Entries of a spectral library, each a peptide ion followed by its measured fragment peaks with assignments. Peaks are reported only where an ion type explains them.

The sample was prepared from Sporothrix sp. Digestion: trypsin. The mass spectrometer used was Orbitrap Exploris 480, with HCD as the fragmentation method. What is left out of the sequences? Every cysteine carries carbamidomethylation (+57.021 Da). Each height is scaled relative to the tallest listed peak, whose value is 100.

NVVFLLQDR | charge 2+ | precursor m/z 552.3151
989.57	1 "y8"
890.51	68 "y7"
873.48	2 "y7-NH3"
791.44	60 "y6"
774.42	3 "y6-NH3"
644.37	26 "y5"
627.34	1 "y5-NH3"
531.29	20 "y4"
514.26	2 "y4-NH3"
418.20	7 "y3"
401.17	4 "y3-NH3"
357.18	2 "int(LQD)"
313.19	16 "b3"
296.16	3 "b3-NH3"
295.18	2 "b3-H2O"
290.15	3 "y2"
273.12	1 "y2-NH3"
261.16	3 "int(FL)"
247.14	7 "int(VF)"
242.15	2 "int(LQ)"
233.16	2 "int(FL-CO)"
227.18	2 "int(LL)"
219.15	6 "int(VF-CO)"
214.12	49 "b2"
199.18	2 "int(LL-CO)"
199.14	3 "int(VV)"
186.12	100 "a2"
175.12	25 "y1"
171.15	8 "int(VV-CO)"
158.09	2 "y1-NH3"
120.08	23 "imm. F"
Est. probability: 99%

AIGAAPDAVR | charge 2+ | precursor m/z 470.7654
756.40	100 "y8"
739.38	3 "y8-NH3"
699.38	8 "y7"
628.34	16 "y6"
557.30	31 "y5"
540.28	5 "y5-NH3"
460.25	3 "y4"
443.23	2 "y4-NH3"
383.19	3 "int(PDAV)"
345.22	15 "y3"
328.20	2 "y3-NH3"
313.19	4 "b4"
285.19	3 "a4"
284.12	3 "int(APD)"
279.16	8 "y5++"
242.15	15 "b3"
240.14	2 "int(AAP)"
213.09	3 "int(PD)"
200.10	6 "int(GAA)"
185.13	16 "b2"
175.12	22 "y1"
171.11	8 "int(IG)"
169.10	3 "int(AP)"
158.09	4 "y1-NH3"
157.13	86 "a2"
143.12	10 "int(IG-CO)"
143.08	3 "int(AA)"
141.10	3 "int(AP-CO)"
129.07	5 "int(GA)"
Est. probability: 99%

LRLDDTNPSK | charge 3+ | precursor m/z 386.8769
714.39	27 "b6"
696.37	7 "b6-H2O"
613.34	19 "b5"
498.30	9 "b4"
331.20	23 "y3"
270.19	4 "b2"
253.17	10 "b2-NH3"
234.14	10 "y2"
216.14	5 "y2-H2O"
166.10	6 "y3++"
157.10	4 "y3-H2O++"
147.11	18 "y1"
130.09	20 "y1-NH3"
129.10	100 "y1-H2O"
127.09	5 "b2-NH3++"
Est. probability: 99%